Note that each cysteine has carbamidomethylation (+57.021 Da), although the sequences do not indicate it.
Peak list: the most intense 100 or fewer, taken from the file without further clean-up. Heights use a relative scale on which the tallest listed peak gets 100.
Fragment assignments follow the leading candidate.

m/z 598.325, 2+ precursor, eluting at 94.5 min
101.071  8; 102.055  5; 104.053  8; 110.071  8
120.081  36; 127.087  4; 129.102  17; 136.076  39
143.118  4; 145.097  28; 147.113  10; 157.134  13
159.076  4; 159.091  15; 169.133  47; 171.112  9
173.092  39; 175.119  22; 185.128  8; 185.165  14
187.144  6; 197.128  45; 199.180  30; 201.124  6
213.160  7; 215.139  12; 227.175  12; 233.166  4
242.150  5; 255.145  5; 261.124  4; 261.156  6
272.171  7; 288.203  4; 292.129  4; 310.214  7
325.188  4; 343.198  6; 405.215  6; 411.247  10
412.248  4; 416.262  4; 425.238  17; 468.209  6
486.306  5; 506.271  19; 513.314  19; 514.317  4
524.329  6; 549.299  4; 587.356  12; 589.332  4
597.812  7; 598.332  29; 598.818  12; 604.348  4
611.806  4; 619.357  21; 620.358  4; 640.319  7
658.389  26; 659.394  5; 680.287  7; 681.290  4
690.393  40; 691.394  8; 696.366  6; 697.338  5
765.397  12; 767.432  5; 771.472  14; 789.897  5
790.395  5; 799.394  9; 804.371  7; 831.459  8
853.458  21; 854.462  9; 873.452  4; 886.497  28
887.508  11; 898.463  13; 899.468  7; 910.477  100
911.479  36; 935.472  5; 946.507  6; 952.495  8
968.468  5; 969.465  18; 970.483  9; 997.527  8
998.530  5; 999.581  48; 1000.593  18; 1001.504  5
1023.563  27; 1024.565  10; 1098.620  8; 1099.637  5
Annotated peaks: imm(F) at 120.081 | imm(Y) at 136.076 | a2 at 145.097 | b2 at 173.092 | y1 at 175.119 | AIG internal at 242.150 | y2-17 at 255.145 | y2 at 272.171 | GYA internal at 292.129 | b4-18 at 325.188 | b4 at 343.198 | AIGY internal at 405.215 | y4 at 506.271 | precursor-18^2 at 589.332 | precursor^2 at 598.332 | y5 at 619.357 | y5 isotope at 620.358 | b7 at 690.393 | b7 isotope at 691.394 | y7 at 853.458 | y7 isotope at 854.462 | y8 at 910.477 | y8 isotope at 911.479 | y9 at 1023.563 | y9 isotope at 1024.565
Best match: TAIGYALSFPR
Match confidence: 99%
PTMs: none
Molecular formula: C56H86N14O15
Neutral mass: 1194.635 Da
Stretches of unproven order: T1-A2, Y5-A6, S8-F9
Probable co-eluting peptide: PVIDLATTPLR (2+, m/z 598.36): b2 at 197.128 | y2 at 288.203 | b3 at 310.214 | b4 at 425.238 | y4 at 486.306 | y5 at 587.356 | y6 at 658.389 | y7 at 771.472 | y8 at 886.497 | y9 at 999.581

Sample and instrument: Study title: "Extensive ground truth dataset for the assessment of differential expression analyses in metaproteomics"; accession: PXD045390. Proteins were subjected to digestion with trypsin. Setup: Orbitrap Exploris 480, HCD.